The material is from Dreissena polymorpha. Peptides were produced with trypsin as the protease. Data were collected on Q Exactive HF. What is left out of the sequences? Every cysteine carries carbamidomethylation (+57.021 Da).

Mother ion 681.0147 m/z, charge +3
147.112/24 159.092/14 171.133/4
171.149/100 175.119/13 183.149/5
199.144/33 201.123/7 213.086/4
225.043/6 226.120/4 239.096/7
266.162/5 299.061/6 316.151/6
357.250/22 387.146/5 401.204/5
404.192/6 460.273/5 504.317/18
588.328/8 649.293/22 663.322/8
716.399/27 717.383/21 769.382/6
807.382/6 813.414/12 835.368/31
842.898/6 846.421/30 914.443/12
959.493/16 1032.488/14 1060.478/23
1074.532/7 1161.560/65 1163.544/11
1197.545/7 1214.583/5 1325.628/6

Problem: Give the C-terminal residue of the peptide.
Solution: Lysine, i.e. K.

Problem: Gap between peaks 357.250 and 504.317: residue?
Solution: Observed difference: 147.067. Matching residue: phenylalanine (F). Residue mass: 147.068.

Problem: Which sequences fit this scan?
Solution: FSREEWPQHKPDFPLK (99%)

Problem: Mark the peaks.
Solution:
y1: 147.11
y3: 357.25
y4: 504.32
y6: 716.40
b5: 649.29
b6: 835.37
b8: 1060.48
b9: 1197.55
b10: 1325.63
b10²⁺: 663.32
b13²⁺: 842.90
b5-H2O²⁺: 316.15
a6: 807.38
a8: 1032.49
internal PQHKP: 588.33
immonium W: 159.09